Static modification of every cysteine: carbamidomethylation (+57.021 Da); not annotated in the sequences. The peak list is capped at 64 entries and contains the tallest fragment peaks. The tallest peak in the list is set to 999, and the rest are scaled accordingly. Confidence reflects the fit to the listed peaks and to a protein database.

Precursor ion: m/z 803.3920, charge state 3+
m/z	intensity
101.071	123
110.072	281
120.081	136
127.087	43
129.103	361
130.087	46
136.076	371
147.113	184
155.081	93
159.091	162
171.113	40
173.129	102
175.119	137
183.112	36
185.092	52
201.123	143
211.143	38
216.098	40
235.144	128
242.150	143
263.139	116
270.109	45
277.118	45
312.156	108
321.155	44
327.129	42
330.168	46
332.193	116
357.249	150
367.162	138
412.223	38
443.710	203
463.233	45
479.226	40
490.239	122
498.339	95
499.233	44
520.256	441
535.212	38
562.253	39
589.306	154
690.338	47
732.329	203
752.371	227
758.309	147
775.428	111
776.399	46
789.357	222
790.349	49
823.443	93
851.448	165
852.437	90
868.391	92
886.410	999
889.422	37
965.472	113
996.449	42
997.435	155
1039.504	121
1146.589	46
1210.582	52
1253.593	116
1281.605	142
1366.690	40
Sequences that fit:
- GRFEVYVNSTGALQPGPDGMGQK, very high
Precursor error: -2.0 ppm; Bonds covered: 14 of 22; Protein: cAMP-dependent protein kinase regulatory subunit (mcb, Q01386); Residues: 173-195
Fragment matches:
886.410,y9+
520.256,y5+
136.076,Imm-Y
129.103,y1-H2O+
752.371,b6+
789.357,y8+
443.710,y9++
732.329,y7+
147.113,y1+
851.448,b7+
997.435,y10-NH3+
589.306,b5+
242.150,int LQ
1281.605,b12+
367.162,int PGPD
120.081,Imm-F
235.144,int VY-CO
101.071,Imm-Q
490.239,b4+
332.193,y3+
263.139,int VY
965.472,b8+
823.443,a7+
155.081,int PG
868.391,y9-H2O+
1210.582,b11+
130.087,y1-NH3+
463.233,y4+
270.109,int GPD
277.118,int FE
499.233,y10-NH3++
127.087,int PG-CO
996.449,y10-H2O+
327.129,int GPDG

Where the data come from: The sample derives from Neurospora crassa. Digest: trypsin. The instrument in this experiment was Q Exactive.